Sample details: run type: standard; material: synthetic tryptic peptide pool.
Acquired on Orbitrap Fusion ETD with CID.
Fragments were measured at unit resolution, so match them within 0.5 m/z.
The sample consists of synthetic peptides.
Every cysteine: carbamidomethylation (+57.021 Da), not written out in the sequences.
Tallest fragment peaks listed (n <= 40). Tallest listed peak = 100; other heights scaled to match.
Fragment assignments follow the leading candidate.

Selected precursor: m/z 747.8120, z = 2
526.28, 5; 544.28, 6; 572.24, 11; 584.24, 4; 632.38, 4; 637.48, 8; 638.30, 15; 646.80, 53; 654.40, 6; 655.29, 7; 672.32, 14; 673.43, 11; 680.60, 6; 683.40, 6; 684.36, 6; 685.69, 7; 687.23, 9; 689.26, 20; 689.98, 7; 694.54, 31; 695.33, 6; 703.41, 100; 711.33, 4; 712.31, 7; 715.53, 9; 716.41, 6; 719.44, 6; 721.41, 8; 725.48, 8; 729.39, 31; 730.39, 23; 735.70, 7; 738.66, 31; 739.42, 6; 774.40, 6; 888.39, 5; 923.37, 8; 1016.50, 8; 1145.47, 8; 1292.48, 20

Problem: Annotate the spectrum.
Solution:
721.41  y6
923.37  y8 +DS
572.24  b5
687.23  b6 +D
774.40  b7 +S
888.39  b8 +N
1016.50  b9 +Q
1145.47  b10 +E
1292.48  b11 +M(ox)
646.80  b11^2
703.41  b12^2 +I
544.28  a5
738.66  parent-H2O^2

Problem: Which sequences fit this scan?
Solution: HGYDVDSNQEM(ox)IA (99%)

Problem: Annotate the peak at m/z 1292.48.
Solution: It is b11 at m/z 1292.48: the first 11 residues (HGYDVDSNQEM), charge 1+.

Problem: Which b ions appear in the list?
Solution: b5, b6, b7, b8, b9, b10, b11 and b12.

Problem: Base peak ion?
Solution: At m/z 703.41: b12^2, corresponding to the first 12 residues (HGYDVDSNQEMI), charge 2+.